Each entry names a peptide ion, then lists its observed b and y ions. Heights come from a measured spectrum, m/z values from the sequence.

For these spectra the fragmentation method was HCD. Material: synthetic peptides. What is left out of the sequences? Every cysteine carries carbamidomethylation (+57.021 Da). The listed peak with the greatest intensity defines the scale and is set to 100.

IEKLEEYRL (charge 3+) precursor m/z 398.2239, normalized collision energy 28
MZ: 132.102, rel: 5, ann: y1;
MZ: 288.203, rel: 8, ann: y2;
MZ: 371.229, rel: 14, ann: b3;
MZ: 451.266, rel: 38, ann: y3;
MZ: 475.769, rel: 38, ann: y7++;
MZ: 484.313, rel: 1, ann: b4;
MZ: 531.285, rel: 68, ann: b8++;
MZ: 540.290, rel: 45, ann: y8++;
MZ: 580.309, rel: 34, ann: y4;
MZ: 709.352, rel: 75, ann: y5;
MZ: 822.436, rel: 100, ann: y6

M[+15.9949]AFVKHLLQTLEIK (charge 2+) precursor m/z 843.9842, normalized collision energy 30
MZ: 147.113, rel: 35, ann: y1;
MZ: 219.080, rel: 46, ann: b2;
MZ: 260.197, rel: 61, ann: y2;
MZ: 366.148, rel: 73, ann: b3;
MZ: 389.239, rel: 24, ann: y3;
MZ: 465.217, rel: 23, ann: b4;
MZ: 502.324, rel: 14, ann: y4;
MZ: 542.802, rel: 6, ann: b9++;
MZ: 547.832, rel: 11, ann: y9++;
MZ: 593.326, rel: 25, ann: b10++;
MZ: 603.371, rel: 23, ann: y5;
MZ: 611.880, rel: 13, ann: y10++;
MZ: 649.868, rel: 12, ann: b11++;
MZ: 714.389, rel: 74, ann: b12++;
MZ: 731.430, rel: 19, ann: y6;
MZ: 734.948, rel: 31, ann: y12++;
MZ: 770.466, rel: 6, ann: y13++;
MZ: 770.931, rel: 18, ann: b13++;
MZ: 956.539, rel: 13, ann: b8;
MZ: 957.598, rel: 36, ann: y8;
MZ: 1084.597, rel: 10, ann: b9;
MZ: 1094.657, rel: 100, ann: y9;
MZ: 1222.752, rel: 43, ann: y10;
MZ: 1298.729, rel: 8, ann: b11;
MZ: 1321.820, rel: 19, ann: y11;
MZ: 1427.771, rel: 16, ann: b12

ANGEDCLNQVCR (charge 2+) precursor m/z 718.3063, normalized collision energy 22
MZ: 175.119, rel: 33, ann: y1;
MZ: 186.087, rel: 19, ann: b2;
MZ: 243.109, rel: 11, ann: b3;
MZ: 335.150, rel: 84, ann: y2;
MZ: 372.151, rel: 22, ann: b4;
MZ: 434.218, rel: 51, ann: y3;
MZ: 487.178, rel: 20, ann: b5;
MZ: 532.734, rel: 6, ann: y8++;
MZ: 562.277, rel: 45, ann: y4;
MZ: 597.255, rel: 6, ann: y9++;
MZ: 625.766, rel: 80, ann: y10++;
MZ: 647.209, rel: 6, ann: b6;
MZ: 676.320, rel: 100, ann: y5;
MZ: 682.788, rel: 25, ann: y11++;
MZ: 760.293, rel: 19, ann: b7;
MZ: 789.404, rel: 37, ann: y6;
MZ: 874.336, rel: 14, ann: b8;
MZ: 949.434, rel: 46, ann: y7;
MZ: 1002.395, rel: 16, ann: b9;
MZ: 1064.461, rel: 64, ann: y8;
MZ: 1101.463, rel: 22, ann: b10;
MZ: 1193.504, rel: 12, ann: y9;
MZ: 1250.525, rel: 25, ann: y10;
MZ: 1261.494, rel: 10, ann: b11

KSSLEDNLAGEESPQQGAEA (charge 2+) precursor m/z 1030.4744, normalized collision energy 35
MZ: 216.134, rel: 10, ann: b2;
MZ: 219.098, rel: 10, ann: y2;
MZ: 416.250, rel: 18, ann: b4;
MZ: 475.215, rel: 47, ann: y5;
MZ: 545.293, rel: 38, ann: b5;
MZ: 603.273, rel: 9, ann: y6;
MZ: 637.299, rel: 15, ann: b12++;
MZ: 660.320, rel: 57, ann: b6;
MZ: 700.326, rel: 100, ann: y7;
MZ: 729.341, rel: 13, ann: b14++;
MZ: 774.363, rel: 43, ann: b7;
MZ: 787.358, rel: 19, ann: y8;
MZ: 793.371, rel: 7, ann: b15++;
MZ: 885.911, rel: 16, ann: b17++;
MZ: 887.447, rel: 69, ann: b8;
MZ: 958.484, rel: 84, ann: b9;
MZ: 1015.505, rel: 26, ann: b10;
MZ: 1144.548, rel: 41, ann: b11;
MZ: 1273.591, rel: 29, ann: b12;
MZ: 1360.623, rel: 44, ann: b13

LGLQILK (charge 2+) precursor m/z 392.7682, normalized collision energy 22
MZ: 147.113, rel: 12, ann: y1;
MZ: 171.113, rel: 15, ann: b2;
MZ: 260.197, rel: 6, ann: y2;
MZ: 284.197, rel: 2, ann: b3;
MZ: 307.715, rel: 5, ann: y5++;
MZ: 373.281, rel: 5, ann: y3;
MZ: 412.255, rel: 7, ann: b4;
MZ: 501.340, rel: 12, ann: y4;
MZ: 525.340, rel: 7, ann: b5;
MZ: 614.424, rel: 28, ann: y5;
MZ: 638.424, rel: 3, ann: b6;
MZ: 671.445, rel: 100, ann: y6

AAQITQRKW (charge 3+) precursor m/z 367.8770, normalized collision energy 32
MZ: 143.081, rel: 18, ann: b2;
MZ: 205.097, rel: 7, ann: y1;
MZ: 271.140, rel: 3, ann: b3;
MZ: 309.180, rel: 4, ann: y4++;
MZ: 333.192, rel: 8, ann: y2;
MZ: 359.703, rel: 24, ann: y5++;
MZ: 416.245, rel: 10, ann: y6++;
MZ: 449.267, rel: 3, ann: b8++;
MZ: 480.275, rel: 3, ann: y7++;
MZ: 489.293, rel: 14, ann: y3;
MZ: 515.793, rel: 4, ann: y8++;
MZ: 617.352, rel: 31, ann: y4;
MZ: 718.399, rel: 100, ann: y5;
MZ: 831.484, rel: 33, ann: y6

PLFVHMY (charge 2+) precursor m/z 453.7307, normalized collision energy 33
MZ: 182.081, rel: 16, ann: y1;
MZ: 211.144, rel: 49, ann: b2;
MZ: 297.674, rel: 44, ann: b5++;
MZ: 313.122, rel: 26, ann: y2;
MZ: 358.213, rel: 48, ann: b3;
MZ: 450.181, rel: 100, ann: y3;
MZ: 457.281, rel: 27, ann: b4;
MZ: 549.249, rel: 15, ann: y4;
MZ: 594.340, rel: 33, ann: b5;
MZ: 696.317, rel: 47, ann: y5;
MZ: 809.401, rel: 34, ann: y6

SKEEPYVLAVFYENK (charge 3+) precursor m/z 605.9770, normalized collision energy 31
MZ: 147.113, rel: 7, ann: y1;
MZ: 216.134, rel: 5, ann: b2;
MZ: 261.156, rel: 39, ann: y2;
MZ: 286.140, rel: 3, ann: b5++;
MZ: 345.177, rel: 2, ann: b3;
MZ: 350.669, rel: 5, ann: y5++;
MZ: 367.671, rel: 3, ann: b6++;
MZ: 390.198, rel: 20, ann: y3;
MZ: 400.203, rel: 4, ann: y6++;
MZ: 417.206, rel: 18, ann: b7++;
MZ: 473.748, rel: 20, ann: b8++;
MZ: 474.219, rel: 13, ann: b4;
MZ: 492.263, rel: 1, ann: y8++;
MZ: 509.266, rel: 10, ann: b9++;
MZ: 553.262, rel: 61, ann: y4;
MZ: 571.272, rel: 10, ann: b5;
MZ: 700.330, rel: 100, ann: y5;
MZ: 734.336, rel: 59, ann: b6;
MZ: 799.398, rel: 61, ann: y6;
MZ: 833.404, rel: 90, ann: b7;
MZ: 835.409, rel: 9, ann: b14++;
MZ: 870.436, rel: 61, ann: y7;
MZ: 946.488, rel: 26, ann: b8;
MZ: 983.520, rel: 26, ann: y8;
MZ: 1017.525, rel: 29, ann: b9;
MZ: 1082.588, rel: 4, ann: y9;
MZ: 1116.594, rel: 7, ann: b10

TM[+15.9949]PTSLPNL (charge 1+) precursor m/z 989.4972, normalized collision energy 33
MZ: 246.145, rel: 10, ann: y2;
MZ: 249.090, rel: 100, ann: b2;
MZ: 343.198, rel: 98, ann: y3;
MZ: 346.143, rel: 10, ann: b3;
MZ: 447.191, rel: 16, ann: b4;
MZ: 456.282, rel: 14, ann: y4;
MZ: 534.223, rel: 7, ann: b5;
MZ: 647.307, rel: 9, ann: b6;
MZ: 741.414, rel: 17, ann: y7

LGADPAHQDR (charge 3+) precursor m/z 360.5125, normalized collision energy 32
MZ: 171.113, rel: 11, ann: b2;
MZ: 175.119, rel: 31, ann: y1;
MZ: 242.150, rel: 1, ann: b3;
MZ: 278.135, rel: 51, ann: y4++;
MZ: 290.146, rel: 8, ann: y2;
MZ: 313.654, rel: 19, ann: y5++;
MZ: 357.177, rel: 1, ann: b4;
MZ: 362.180, rel: 100, ann: y6++;
MZ: 418.204, rel: 31, ann: y3;
MZ: 419.694, rel: 11, ann: y7++;
MZ: 455.212, rel: 1, ann: y8++;
MZ: 483.723, rel: 8, ann: y9++;
MZ: 555.263, rel: 59, ann: y4;
MZ: 626.300, rel: 41, ann: y5;
MZ: 723.353, rel: 57, ann: y6;
MZ: 838.380, rel: 4, ann: y7

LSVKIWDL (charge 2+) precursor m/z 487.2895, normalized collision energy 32
MZ: 132.102, rel: 93, ann: y1;
MZ: 201.123, rel: 90, ann: b2;
MZ: 247.129, rel: 47, ann: y2;
MZ: 428.287, rel: 100, ann: b4;
MZ: 433.208, rel: 23, ann: y3;
MZ: 541.371, rel: 43, ann: b5;
MZ: 546.292, rel: 8, ann: y4;
MZ: 674.387, rel: 55, ann: y5;
MZ: 727.450, rel: 14, ann: b6;
MZ: 773.456, rel: 65, ann: y6;
MZ: 842.477, rel: 52, ann: b7;
MZ: 860.488, rel: 81, ann: y7

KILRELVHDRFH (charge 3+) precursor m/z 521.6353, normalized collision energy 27
MZ: 156.077, rel: 41, ann: y1;
MZ: 287.640, rel: 9, ann: y4++;
MZ: 356.170, rel: 91, ann: y5++;
MZ: 377.253, rel: 18, ann: b6++;
MZ: 405.704, rel: 14, ann: y6++;
MZ: 426.787, rel: 32, ann: b7++;
MZ: 459.246, rel: 18, ann: y3;
MZ: 462.246, rel: 14, ann: y7++;
MZ: 495.316, rel: 32, ann: b8++;
MZ: 552.830, rel: 14, ann: b9++;
MZ: 574.273, rel: 68, ann: y4;
MZ: 604.818, rel: 5, ann: y9++;
MZ: 630.880, rel: 14, ann: b10++;
MZ: 640.414, rel: 9, ann: b5;
MZ: 661.360, rel: 86, ann: y10++;
MZ: 704.415, rel: 18, ann: b11++;
MZ: 711.332, rel: 59, ann: y5;
MZ: 717.902, rel: 100, ann: y11++;
MZ: 753.498, rel: 14, ann: b6;
MZ: 810.401, rel: 5, ann: y6;
MZ: 852.567, rel: 32, ann: b7